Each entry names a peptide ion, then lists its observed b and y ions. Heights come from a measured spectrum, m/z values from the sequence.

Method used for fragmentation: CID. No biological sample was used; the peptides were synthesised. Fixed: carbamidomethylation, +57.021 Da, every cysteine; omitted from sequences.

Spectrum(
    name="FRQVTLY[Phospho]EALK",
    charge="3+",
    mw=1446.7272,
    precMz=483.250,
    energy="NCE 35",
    mzs=[147.113, 216.621, 230.642, 260.197, 266.156, 304.177, 316.679, 331.234, 352.157, 373.221, 408.699, 432.235, 459.223, 460.277, 494.736, 508.757, 531.304, 559.258, 594.776, 632.352, 651.318, 703.306, 745.436, 816.390, 917.438, 1188.545],
    intensities=[11, 3, 2, 9, 8, 9, 71, 9, 13, 28, 100, 23, 95, 34, 8, 3, 54, 4, 23, 41, 42, 97, 8, 63, 18, 2],
    label=["y1", "b3^2", "y4^2", "y2", "b4^2", "b2", "b5^2", "y3", "y5^2", "b6^2", "y6^2", "b3", "y7^2", "y4", "b7^2", "y8^2", "b4", "b8^2", "b9^2", "b5", "b10^2", "y5", "b6", "y6", "y7", "b9"]
)

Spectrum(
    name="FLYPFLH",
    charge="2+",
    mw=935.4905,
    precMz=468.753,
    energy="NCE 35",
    mzs=[261.160, 338.676, 424.223, 513.282, 676.345, 789.429],
    intensities=[42, 9, 22, 49, 100, 2],
    label=["b2", "y5^2", "b3", "y4", "y5", "y6"]
)

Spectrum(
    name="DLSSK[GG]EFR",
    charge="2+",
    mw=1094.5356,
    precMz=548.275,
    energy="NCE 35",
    mzs=[175.119, 229.118, 316.150, 322.187, 323.164, 347.188, 390.704, 403.182, 434.220, 451.230, 490.762, 645.320, 693.368, 774.363, 780.400, 867.432, 921.431],
    intensities=[7, 19, 7, 27, 5, 5, 8, 1, 100, 19, 59, 5, 18, 14, 30, 66, 10],
    label=["y1", "b2", "b3", "y2", "b5^2", "y4^2", "y5^2", "b4", "y6^2", "y3", "y7^2", "b5", "y4", "b6", "y5", "y6", "b7"]
)

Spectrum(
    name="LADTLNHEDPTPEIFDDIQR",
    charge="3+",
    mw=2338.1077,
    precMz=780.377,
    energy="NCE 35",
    mzs=[303.178, 416.262, 505.233, 514.287, 531.289, 553.759, 566.785, 604.283, 617.309, 646.315, 652.810, 665.836, 717.331, 723.349, 765.389, 793.384, 847.407, 856.400, 894.432, 904.921, 906.468, 913.421, 962.434, 1009.458, 1018.976, 1020.487, 1035.510, 1078.000, 1083.005, 1106.511, 1132.563, 1207.559],
    intensities=[2, 4, 2, 1, 6, 1, 100, 13, 2, 17, 1, 17, 22, 2, 23, 38, 9, 1, 2, 8, 19, 4, 4, 23, 5, 2, 6, 8, 9, 1, 29, 60],
    label=["y2", "y3", "b9^2", "b5", "y4", "b10^2", "y9^2", "b11^2", "y10^2", "y5", "b12^2", "y11^2", "b13^2", "y12^2", "b7", "y6", "b15^2", "y14^2", "b8", "b16^2", "y7", "y15^2", "b17^2", "b9", "b18^2", "y17^2", "y8", "y18^2", "b19^2", "b10", "y9", "b11"]
)